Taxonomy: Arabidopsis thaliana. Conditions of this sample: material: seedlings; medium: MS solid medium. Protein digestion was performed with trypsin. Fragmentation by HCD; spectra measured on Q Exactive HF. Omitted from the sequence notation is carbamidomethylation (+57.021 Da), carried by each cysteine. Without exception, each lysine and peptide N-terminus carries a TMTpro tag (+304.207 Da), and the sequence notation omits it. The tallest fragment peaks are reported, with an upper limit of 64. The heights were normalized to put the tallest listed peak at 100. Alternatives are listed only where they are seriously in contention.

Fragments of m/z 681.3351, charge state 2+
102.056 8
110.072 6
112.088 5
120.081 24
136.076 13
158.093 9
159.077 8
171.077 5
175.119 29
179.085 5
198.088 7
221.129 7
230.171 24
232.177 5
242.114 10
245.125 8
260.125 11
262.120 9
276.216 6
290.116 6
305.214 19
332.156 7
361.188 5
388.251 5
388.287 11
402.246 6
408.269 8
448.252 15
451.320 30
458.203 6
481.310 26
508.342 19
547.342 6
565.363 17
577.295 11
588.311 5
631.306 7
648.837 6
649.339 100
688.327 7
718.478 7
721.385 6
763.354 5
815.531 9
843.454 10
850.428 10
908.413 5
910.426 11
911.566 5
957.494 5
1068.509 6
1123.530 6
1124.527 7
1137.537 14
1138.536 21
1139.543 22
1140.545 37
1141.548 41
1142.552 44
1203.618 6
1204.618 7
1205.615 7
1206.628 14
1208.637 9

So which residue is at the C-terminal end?
Arginine [R].

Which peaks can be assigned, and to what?
y1 (175.119), y4 (448.252), y5 (577.295), y7 (763.354), y8 (910.426), y1-NH3 (158.093), y2-NH3 (245.125), y3-NH3 (332.156), y6-H2O (688.327), b4-CH4SO (721.385), b5-CH4SO (850.428), prec-CH4SO^2 (649.339), imm(E) (102.056), imm(R-NH3) (112.088), imm(F) (120.081), cleaved tag (305.214)

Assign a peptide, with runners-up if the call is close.
M[Oxidation]FGEEVSSR (prob. 0.99)

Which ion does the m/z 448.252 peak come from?
What appears at m/z 448.252 is y4, namely the last 4 residues (VSSR), charge 1+.

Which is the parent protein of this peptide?
Red chlorophyll catabolite reductase, chloroplastic (RCCR, Q8LDU4), residues 299 to 307; it is shared, with other genes numbering 2.

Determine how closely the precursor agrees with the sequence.
Calculation gives m/z 681.3382, hence an error of -4.5 ppm.